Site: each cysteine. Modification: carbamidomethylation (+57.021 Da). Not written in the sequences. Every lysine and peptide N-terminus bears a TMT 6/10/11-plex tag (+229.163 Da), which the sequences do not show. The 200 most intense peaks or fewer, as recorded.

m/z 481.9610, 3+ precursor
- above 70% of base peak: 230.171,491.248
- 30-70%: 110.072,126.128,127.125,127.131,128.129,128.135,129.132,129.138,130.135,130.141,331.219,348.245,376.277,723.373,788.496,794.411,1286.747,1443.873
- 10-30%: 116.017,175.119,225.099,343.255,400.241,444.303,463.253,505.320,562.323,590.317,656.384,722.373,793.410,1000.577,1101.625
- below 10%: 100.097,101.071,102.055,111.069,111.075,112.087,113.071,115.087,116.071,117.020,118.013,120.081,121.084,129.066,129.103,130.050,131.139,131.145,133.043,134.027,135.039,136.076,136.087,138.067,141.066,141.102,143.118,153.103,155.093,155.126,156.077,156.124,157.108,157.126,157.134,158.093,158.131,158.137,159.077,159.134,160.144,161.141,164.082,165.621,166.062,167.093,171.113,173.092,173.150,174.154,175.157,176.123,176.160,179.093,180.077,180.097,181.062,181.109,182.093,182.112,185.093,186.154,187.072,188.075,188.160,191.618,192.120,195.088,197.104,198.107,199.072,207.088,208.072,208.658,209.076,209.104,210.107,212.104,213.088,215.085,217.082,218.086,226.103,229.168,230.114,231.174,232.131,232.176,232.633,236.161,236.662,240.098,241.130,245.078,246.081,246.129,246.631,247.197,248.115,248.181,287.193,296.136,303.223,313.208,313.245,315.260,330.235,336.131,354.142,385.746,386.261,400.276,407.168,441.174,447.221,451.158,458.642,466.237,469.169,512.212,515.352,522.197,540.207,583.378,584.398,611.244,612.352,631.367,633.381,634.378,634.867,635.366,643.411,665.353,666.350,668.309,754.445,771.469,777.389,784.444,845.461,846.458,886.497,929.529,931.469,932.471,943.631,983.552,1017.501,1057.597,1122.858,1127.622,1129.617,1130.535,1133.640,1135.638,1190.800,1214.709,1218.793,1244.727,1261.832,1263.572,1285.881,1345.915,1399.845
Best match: ITPDQQKR, fairly confident, 90%
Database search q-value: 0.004
From protein: Ras-related protein Rab-8A (RAB8A, P61006)
Observed mass: 1442.861 Da
Stretches of unproven order: P3-D4, Q6-K7
Marked peaks: 230.171 tag ion, 129.132 reporter ion, 130.135 reporter ion, 127.131 reporter ion, 126.128 reporter ion, 128.129 reporter ion, 130.141 reporter ion, 129.138 reporter ion, 1443.873 p, 127.125 reporter ion, 788.496 y4, 128.135 reporter ion, 656.384 b4, 444.303 b2, 175.119 y1, 343.255 b1, 1101.625 y7, 1000.577 y6, 231.174 tag ion iso1, 315.260 a1, 131.139 reporter ion, 771.469 y4-NH3, 515.352 y2-NH3, 101.071 imm(Q), 158.093 y1-NH3, 131.145 reporter ion, 112.087 imm(R-NH3), 886.497 y5-NH3, 983.552 y6-NH3, 784.444 b5, 176.123 y1 iso1, 643.411 y3-NH3, 157.108 y1-H2O, 232.176 tag ion iso2

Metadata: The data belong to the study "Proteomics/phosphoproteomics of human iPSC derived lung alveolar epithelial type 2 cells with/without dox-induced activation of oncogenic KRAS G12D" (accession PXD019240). Species: Homo sapiens. Recorded for this sample: strain: iPSC line with NKX2-1 GFP and SFTPC tdTomato reporters; material: iPSC-derived alveolar epithelial type 2 cells; genotype: doxycycline-inducible KRAS G12D in AAVS1; extract: whole proteome; tmt mix: doxycycline vs vehicle. Cleavage enzyme: trypsin. These spectra were measured on Q Exactive HF-X. Peaks come from MaxQuant's processed lists, in which most multiply charged fragments are given as 1+.